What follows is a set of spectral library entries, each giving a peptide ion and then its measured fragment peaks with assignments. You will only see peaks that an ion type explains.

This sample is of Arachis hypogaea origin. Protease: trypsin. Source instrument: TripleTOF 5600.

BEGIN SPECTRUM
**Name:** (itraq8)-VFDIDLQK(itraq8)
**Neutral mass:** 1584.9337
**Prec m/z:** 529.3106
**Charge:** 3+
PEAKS
242.149 , 2 "int(LQ)"
263.103 , 13 "int(FD)"
290.192 , 2 "y2++"
305.211 , 6 "cleaved tag"
376.283 , 14 "a1"
404.278 , 77 "b1"
451.316 , 50 "y1"
523.348 , 5 "a2"
551.346 , 19 "b2"
561.366 , 13 "y2-H2O"
562.346 , 29 "y2-NH3"
579.374 , 19 "y2"
666.372 , 100 "b3"
692.462 , 3 "y3"
807.482 , 5 "y4"
894.484 , 58 "b5"
END SPECTRUM
Confidence: 99%